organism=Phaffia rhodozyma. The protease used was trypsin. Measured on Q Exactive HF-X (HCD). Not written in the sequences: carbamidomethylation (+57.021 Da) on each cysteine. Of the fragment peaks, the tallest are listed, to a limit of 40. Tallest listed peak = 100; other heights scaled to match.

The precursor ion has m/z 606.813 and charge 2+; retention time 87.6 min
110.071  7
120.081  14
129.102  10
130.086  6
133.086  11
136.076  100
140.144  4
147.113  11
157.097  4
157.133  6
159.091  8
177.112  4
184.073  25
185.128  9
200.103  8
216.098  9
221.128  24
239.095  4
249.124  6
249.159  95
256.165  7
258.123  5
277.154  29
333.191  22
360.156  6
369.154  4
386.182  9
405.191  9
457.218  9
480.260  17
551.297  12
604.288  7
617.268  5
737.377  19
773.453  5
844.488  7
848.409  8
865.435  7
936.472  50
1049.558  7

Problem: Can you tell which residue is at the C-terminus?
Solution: Lysine (K).

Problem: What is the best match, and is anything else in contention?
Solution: YLAQWAFWK [high]

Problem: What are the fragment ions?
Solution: 120.081 (immonium F), 129.102 (y1-H2O), 130.086 (y1-NH3), 136.076 (immonium Y), 147.113 (y1), 157.133 (int. LA-CO), 159.091 (immonium W), 185.128 (int. LA), 200.103 (int. AQ), 249.159 (a2), 258.123 (int. WA), 277.154 (b2), 333.191 (y2), 386.182 (int. AQW), 405.191 (int. WAF), 457.218 (int. AQWA), 480.260 (y3), 551.297 (y4), 737.377 (y5), 848.409 (y6-NH3), 865.435 (y6), 936.472 (y7), 1049.558 (y8)

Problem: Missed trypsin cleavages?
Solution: Zero.

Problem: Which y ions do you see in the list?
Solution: y1, y2, y3, y4, y5, y6, y7 and y8.

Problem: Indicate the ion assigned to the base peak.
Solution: What appears at m/z 136.076 is immonium Y, namely the immonium ion of tyrosine.

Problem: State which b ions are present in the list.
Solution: b2.